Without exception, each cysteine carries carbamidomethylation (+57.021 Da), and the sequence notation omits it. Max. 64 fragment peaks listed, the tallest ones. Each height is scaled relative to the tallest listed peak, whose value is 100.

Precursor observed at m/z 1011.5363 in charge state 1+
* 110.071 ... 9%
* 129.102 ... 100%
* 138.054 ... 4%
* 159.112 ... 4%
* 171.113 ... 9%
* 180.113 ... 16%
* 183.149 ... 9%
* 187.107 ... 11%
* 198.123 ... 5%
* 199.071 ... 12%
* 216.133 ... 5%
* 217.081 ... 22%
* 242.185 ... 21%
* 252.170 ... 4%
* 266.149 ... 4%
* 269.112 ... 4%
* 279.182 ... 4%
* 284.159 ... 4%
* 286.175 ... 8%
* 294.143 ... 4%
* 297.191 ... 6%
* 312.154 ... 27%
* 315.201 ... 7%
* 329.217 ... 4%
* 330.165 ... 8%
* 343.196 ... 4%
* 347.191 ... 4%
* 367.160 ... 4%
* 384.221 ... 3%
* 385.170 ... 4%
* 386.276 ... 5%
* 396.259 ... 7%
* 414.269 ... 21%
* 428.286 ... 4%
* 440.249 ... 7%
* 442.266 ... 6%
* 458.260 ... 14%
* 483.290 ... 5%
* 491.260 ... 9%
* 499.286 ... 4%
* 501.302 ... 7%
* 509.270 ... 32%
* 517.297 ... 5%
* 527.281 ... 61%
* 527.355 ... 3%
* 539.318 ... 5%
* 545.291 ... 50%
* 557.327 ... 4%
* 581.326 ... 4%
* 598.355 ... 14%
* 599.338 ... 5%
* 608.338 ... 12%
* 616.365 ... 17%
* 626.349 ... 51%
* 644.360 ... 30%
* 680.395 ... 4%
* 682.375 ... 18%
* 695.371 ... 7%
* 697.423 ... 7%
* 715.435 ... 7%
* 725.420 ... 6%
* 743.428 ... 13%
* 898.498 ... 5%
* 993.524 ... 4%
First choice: ESIKSVVSY
Confidence in the match: almost certain
Alternatives: n/a
Molecular formula: C45H74N10O16
Error: +0.6 ppm
Neutral mass: 1010.529 Da
Order taken from the database: E1-S2, S8-Y9
Identified fragments: 217.081 [b2] | 269.112 [y2] | 286.175 [int. SVV] | 297.191 [int. KSV-H2O] | 315.201 [int. KSV] | 329.217 [int. SIK] | 330.165 [b3] | 414.269 [int. KSVV] | 428.286 [int. IKSV] | 440.249 [b4-H2O] | 458.260 [b4] | 517.297 [a5] | 527.281 [b5-H2O] | 545.291 [b5] | 616.365 [a6] | 626.349 [b6-H2O] | 644.360 [b6] | 682.375 [y6] | 715.435 [a7] | 725.420 [b7-H2O] | 743.428 [b7] | 993.524 [precursor-H2O]

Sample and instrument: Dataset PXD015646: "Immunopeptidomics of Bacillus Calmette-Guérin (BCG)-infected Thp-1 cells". Sample details: organism: Homo sapiens infected with Mycobacterium bovis BCG; strain: THP-1; material: macrophage-like cells (PMA-differentiated); treatment: infection with BCG-GFP; extract: HLA class I-bound peptides (W6/32 immunoprecipitation); fraction: pooled odd HPLC fractions. Peptides analyzed as is, no protease digest. For these measurements the instrument was Orbitrap Fusion Lumos.